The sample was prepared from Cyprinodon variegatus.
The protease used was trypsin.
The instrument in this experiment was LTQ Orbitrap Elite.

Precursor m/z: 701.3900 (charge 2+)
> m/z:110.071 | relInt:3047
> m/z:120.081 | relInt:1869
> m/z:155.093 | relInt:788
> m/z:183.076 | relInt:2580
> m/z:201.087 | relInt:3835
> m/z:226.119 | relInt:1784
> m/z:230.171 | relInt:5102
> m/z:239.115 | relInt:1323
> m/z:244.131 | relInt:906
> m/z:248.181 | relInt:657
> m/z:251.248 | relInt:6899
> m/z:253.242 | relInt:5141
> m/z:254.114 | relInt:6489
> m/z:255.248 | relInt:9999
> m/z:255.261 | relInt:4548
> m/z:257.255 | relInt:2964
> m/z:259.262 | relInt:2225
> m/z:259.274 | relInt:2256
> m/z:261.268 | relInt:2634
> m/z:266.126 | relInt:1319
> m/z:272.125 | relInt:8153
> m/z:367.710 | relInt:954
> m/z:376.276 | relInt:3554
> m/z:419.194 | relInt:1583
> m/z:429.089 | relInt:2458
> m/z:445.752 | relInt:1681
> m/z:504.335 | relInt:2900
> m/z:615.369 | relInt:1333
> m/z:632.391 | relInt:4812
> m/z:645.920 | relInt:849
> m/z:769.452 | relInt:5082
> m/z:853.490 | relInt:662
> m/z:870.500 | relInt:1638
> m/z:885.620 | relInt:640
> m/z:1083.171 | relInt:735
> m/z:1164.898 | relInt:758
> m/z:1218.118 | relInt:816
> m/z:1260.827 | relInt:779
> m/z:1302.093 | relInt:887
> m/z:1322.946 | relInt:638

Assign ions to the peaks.
110.07 immonium H | 120.08 immonium F | 183.08 b2-18 | 201.09 b2 | 230.17 whole tag | 239.12 int TH | 244.13 a3 | 254.11 b3-18 | 266.13 int HQ | 272.13 b3 | 376.28 y1 | 419.19 b4 | 504.34 y2 | 615.37 y3-17 | 632.39 y3 | 769.45 y4 | 870.50 y5

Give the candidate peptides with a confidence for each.
#1 [+42.0106]-ASAFLTHQQK[+229.1629]: 99%

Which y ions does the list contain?
y1, y2, y3, y4 and y5.

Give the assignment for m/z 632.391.
m/z 632.391 is y3: the last 3 residues (QQK), charge 1+.

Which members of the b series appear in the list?
b2, b3 and b4.